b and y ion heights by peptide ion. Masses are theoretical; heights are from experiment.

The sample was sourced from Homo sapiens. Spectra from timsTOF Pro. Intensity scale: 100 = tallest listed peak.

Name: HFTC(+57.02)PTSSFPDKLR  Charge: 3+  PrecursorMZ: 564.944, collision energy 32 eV
mz[285.135]=29 b2
mz[288.203]=24 y2
mz[314.692]=26 y5^2+
mz[372.660]=46 b6^2+
mz[386.182]=18 b3
mz[388.227]=20 y6^2+
mz[416.298]=71 y3
mz[475.259]=31 y8^2+
mz[525.783]=24 y9^2+
mz[531.325]=46 y4
mz[546.213]=69 b4
mz[574.309]=22 y10^2+
mz[628.378]=100 y5
mz[643.266]=4 b5
mz[654.324]=13 y11^2+
mz[744.313]=10 b6
mz[775.446]=19 y6
mz[831.345]=8 b7
mz[862.478]=18 y7
mz[918.377]=14 b8
mz[949.510]=27 y8
mz[1050.558]=4 y9
mz[1147.611]=8 y10

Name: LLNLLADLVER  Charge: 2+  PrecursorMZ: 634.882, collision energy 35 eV
mz[227.175]=17 b2
mz[304.162]=16 y2
mz[341.218]=51 b3
mz[403.230]=11 y3
mz[454.302]=18 b4
mz[516.314]=48 y4
mz[567.386]=2 b5
mz[631.341]=43 y5
mz[638.424]=11 b6
mz[702.378]=100 y6
mz[815.462]=69 y7
mz[928.546]=12 y8
mz[1042.589]=16 y9
mz[1155.673]=9 y10

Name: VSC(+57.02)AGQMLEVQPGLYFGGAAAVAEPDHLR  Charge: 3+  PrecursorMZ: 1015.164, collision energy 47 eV
mz[418.175]=74 b4
mz[419.214]=47 y7^2+
mz[425.262]=44 y3
mz[475.197]=100 b5
mz[504.267]=80 y9^2+
mz[539.786]=33 y10^2+
mz[540.289]=88 y4
mz[603.255]=74 b6
mz[637.342]=53 y5
mz[705.860]=38 y14^2+
mz[734.296]=39 b7
mz[766.384]=61 y6
mz[787.392]=42 y15^2+
mz[837.421]=64 y7
mz[847.380]=25 b8
mz[920.971]=27 y18^2+
mz[936.490]=26 y8
mz[976.423]=49 b9
mz[985.000]=74 y19^2+
mz[1007.527]=15 y9
mz[1034.534]=28 y20^2+
mz[1075.491]=56 b10
mz[1078.564]=52 y10
mz[1099.055]=52 y21^2+
mz[1149.601]=48 y11
mz[1155.598]=38 y22^2+
mz[1203.550]=13 b11
mz[1206.623]=11 y12
mz[1221.118]=47 y23^2+
mz[1263.644]=76 y13
mz[1313.658]=66 y25^2+
mz[1349.176]=48 y26^2+
mz[1410.712]=38 y14
mz[1470.708]=26 b14

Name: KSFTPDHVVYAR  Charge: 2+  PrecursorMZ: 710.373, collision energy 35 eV
mz[216.134]=12 b2
mz[363.203]=24 b3
mz[409.219]=77 y3
mz[464.250]=36 b4
mz[508.288]=100 y4
mz[607.356]=38 y5
mz[676.330]=52 b6
mz[744.415]=41 y6
mz[813.389]=24 b7
mz[859.442]=38 y7
mz[912.457]=7 b8
mz[956.495]=80 y8
mz[1011.526]=21 b9
mz[1057.542]=24 y9
mz[1204.611]=20 y10

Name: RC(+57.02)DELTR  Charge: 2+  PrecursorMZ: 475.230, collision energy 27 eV
mz[276.167]=32 y2
mz[317.139]=31 b2
mz[389.251]=57 y3
mz[432.166]=51 b3
mz[518.293]=14 y4
mz[561.209]=69 b4
mz[633.320]=100 y5
mz[674.293]=60 b5
mz[775.340]=52 b6
mz[793.351]=63 y6

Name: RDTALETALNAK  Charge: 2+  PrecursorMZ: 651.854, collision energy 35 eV
mz[218.150]=61 y2
mz[272.135]=37 b2
mz[332.193]=49 y3
mz[373.183]=41 b3
mz[444.220]=25 b4
mz[445.277]=20 y4
mz[516.314]=39 y5
mz[557.304]=39 b5
mz[617.362]=22 y6
mz[686.347]=29 b6
mz[746.404]=10 y7
mz[787.394]=68 b7
mz[858.432]=100 b8
mz[971.516]=53 b9
mz[1085.559]=11 b10
mz[1156.596]=20 b11

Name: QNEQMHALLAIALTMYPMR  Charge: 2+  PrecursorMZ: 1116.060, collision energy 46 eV
mz[372.151]=67 b3
mz[403.212]=85 y3
mz[500.210]=74 b4
mz[566.276]=100 y4
mz[839.346]=67 b7
mz[982.485]=48 y8
mz[1095.569]=36 y9